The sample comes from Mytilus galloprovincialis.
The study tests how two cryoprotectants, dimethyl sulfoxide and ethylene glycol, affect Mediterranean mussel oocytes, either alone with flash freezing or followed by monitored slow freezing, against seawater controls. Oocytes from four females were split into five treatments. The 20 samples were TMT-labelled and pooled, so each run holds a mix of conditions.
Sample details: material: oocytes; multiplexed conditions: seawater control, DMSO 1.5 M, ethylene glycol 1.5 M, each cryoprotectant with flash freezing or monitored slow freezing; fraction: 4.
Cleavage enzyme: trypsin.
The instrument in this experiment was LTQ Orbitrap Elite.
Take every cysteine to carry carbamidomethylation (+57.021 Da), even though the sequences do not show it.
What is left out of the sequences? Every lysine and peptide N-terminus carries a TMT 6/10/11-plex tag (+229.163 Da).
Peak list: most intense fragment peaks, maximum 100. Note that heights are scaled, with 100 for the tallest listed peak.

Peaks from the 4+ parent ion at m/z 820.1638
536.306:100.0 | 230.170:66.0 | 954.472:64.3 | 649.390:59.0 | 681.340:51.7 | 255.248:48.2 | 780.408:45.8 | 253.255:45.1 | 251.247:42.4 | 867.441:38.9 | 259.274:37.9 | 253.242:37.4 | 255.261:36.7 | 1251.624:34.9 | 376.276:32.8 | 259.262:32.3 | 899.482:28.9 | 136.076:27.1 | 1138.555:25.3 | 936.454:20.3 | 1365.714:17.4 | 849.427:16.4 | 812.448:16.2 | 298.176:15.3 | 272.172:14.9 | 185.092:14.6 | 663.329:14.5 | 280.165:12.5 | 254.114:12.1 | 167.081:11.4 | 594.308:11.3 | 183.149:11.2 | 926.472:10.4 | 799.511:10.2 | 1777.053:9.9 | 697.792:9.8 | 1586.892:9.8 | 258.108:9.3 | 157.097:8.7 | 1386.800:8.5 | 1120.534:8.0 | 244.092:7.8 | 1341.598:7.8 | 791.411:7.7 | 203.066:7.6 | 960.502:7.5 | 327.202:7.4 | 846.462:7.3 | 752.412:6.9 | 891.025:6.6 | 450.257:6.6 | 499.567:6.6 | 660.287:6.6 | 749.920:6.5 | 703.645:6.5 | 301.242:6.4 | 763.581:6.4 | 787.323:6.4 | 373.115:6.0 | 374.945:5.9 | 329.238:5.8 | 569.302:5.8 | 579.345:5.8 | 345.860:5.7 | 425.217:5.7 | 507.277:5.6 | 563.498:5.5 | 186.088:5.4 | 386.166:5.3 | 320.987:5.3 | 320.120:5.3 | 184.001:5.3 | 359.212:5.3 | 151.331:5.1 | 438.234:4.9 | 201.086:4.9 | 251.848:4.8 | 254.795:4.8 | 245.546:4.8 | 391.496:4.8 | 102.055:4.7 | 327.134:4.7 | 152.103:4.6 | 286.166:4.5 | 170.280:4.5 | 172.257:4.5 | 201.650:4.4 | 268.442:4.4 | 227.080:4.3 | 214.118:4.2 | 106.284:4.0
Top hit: YGGSSVSSPSLIVNAAEESDQASYICK, probability 99%
Calculated mass: 3276.6226 Da; Share of listed intensity explained: 54%; Cleavages seen: 13 of 26; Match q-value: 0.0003; Protein: Hemicentin (MGAL_10B047027, A0A8B6FU41); Order taken from the database: Y1-G2, P9-S10, L11-A22
Assignments: 376.28 [y1] | 536.31 [y2] | 649.39 [y3] | 812.45 [y4] | 899.48 [y5] | 450.26 [b2] | 507.28 [b3] | 594.31 [b4] | 681.34 [b5] | 780.41 [b6] | 867.44 [b7] | 954.47 [b8] | 1138.56 [b10] | 663.33 [b5-H2O] | 849.43 [b7-H2O] | 936.45 [b8-H2O] | 752.41 [a6] | 926.47 [a8] | 157.10 [int(SP-CO)] | 167.08 [int(SP-H2O)] | 185.09 [int(SP)] | 186.09 [int(NA)] | 201.09 [int(AE)] | 203.07 [int(SD)] | 214.12 [int(VN)] | 244.09 [int(DQ)] | 280.17 [int(PSL-H2O)] | 298.18 [int(PSL)] | 327.20 [int(IVN)] | 386.17 [int(NAAE)] | 102.06 [immonium E] | 136.08 [immonium Y] | 230.17 [intact tag]